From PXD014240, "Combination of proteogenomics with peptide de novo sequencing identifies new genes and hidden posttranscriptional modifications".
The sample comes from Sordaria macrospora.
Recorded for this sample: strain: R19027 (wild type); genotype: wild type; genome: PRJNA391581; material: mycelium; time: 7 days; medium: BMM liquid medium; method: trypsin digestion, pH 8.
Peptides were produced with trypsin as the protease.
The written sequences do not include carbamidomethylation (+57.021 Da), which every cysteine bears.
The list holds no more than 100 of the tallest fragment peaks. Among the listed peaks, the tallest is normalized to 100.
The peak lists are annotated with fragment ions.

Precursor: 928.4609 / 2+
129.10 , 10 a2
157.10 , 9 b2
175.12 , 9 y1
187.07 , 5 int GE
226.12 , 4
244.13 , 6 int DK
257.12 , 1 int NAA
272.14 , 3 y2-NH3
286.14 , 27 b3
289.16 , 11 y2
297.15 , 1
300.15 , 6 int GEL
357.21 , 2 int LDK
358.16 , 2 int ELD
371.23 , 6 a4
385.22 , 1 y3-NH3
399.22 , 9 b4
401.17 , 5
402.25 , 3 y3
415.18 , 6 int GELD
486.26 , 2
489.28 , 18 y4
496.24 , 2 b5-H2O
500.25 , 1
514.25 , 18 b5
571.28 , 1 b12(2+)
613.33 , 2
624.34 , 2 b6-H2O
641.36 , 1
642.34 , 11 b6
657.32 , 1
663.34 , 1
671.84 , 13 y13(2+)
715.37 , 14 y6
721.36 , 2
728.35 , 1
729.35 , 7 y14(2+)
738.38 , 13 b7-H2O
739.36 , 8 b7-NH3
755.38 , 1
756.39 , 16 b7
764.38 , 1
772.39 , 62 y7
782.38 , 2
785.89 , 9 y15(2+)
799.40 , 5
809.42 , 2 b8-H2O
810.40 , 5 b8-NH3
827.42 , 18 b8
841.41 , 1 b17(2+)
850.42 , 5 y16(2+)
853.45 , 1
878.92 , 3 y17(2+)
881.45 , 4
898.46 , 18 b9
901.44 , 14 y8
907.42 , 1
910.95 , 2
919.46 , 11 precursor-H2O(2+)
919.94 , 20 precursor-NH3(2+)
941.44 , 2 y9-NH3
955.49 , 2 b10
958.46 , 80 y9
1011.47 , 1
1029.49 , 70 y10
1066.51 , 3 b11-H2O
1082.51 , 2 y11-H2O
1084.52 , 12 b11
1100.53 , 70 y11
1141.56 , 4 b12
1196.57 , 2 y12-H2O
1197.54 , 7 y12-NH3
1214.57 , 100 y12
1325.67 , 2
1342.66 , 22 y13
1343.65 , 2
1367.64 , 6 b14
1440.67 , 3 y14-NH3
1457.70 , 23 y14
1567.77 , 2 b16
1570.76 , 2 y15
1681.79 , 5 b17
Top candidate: VGELDKNAAGEGPESINR
Reliability: 0.99
Alternative assignments: none found
Calculated monoisotopic mass: 1854.9072 Da | Precursor mass error: +0.0 ppm | Cleavages seen: 16 of 17 | Organism: Sordaria macrospora | Observed mass: 1854.907 Da | Residues the ladder does not order: P13-E14